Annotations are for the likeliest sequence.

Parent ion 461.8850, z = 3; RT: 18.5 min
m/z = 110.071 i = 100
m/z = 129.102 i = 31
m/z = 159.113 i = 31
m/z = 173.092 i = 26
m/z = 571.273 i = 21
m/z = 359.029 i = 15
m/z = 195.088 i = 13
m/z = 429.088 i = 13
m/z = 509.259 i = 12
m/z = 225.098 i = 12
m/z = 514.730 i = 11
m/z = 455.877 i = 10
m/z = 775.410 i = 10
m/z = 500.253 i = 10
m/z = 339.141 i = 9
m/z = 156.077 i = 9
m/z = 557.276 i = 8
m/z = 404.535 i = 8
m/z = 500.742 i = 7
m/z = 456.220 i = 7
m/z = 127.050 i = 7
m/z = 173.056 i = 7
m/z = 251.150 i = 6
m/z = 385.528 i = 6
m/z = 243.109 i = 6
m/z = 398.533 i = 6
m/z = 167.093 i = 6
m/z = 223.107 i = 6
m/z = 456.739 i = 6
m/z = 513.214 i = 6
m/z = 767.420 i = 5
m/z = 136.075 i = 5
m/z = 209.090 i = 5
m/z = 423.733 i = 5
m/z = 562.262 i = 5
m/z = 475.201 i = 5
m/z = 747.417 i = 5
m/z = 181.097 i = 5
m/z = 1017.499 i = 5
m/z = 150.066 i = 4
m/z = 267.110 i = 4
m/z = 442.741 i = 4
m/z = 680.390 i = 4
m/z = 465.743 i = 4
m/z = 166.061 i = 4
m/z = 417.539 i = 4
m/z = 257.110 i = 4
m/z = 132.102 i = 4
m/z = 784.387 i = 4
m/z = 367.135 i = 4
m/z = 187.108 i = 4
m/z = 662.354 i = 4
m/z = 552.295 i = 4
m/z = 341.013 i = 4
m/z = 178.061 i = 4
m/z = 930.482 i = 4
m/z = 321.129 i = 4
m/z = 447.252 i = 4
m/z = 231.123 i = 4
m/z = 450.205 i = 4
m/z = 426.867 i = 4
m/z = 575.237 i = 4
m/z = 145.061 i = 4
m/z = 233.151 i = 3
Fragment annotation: 243.109 (y2); 680.390 (y6); 767.420 (y7); 930.482 (y8); 465.743 (y8++); 509.259 (y9++); 385.528 (y10+++); 404.535 (y11+++); 173.056 (b2); 367.135 (b4); 514.730 (b10++); 571.273 (b11++); 225.098 (y2-H2O); 456.739 (y8-H2O++); 500.253 (y9-H2O++); 500.742 (y9-NH3++); 562.262 (b11-H2O++); 145.061 (a2); 339.141 (a4); 455.877 (prec-H2O+++); 167.093 (internal GH-CO); 195.088 (internal GH); 251.150 (internal IH); 110.071 (Imm-H); 136.075 (Imm-Y)
Putative peptide: GDGHSYSPRAIHS
Reliability: 99%
Modified residues: none; Monoisotopic mass: 1382.6327 Da; Error: +0.3 ppm; Cleavages seen: 8 of 12; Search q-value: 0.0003; From protein: Proteasome subunit beta type-4 (PSMB4, P28070); Precursor neutral mass: 1382.633 Da; Residues the ladder does not order: G1-D2, P8-A10, H12-S13

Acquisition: Species in the dataset: Escherichia coli and Homo sapiens. Sample details: strain: A549; material: cells. Note that the peptides were measured with no protease digestion. Spectra from Orbitrap Exploris 480, fragmentation method HCD.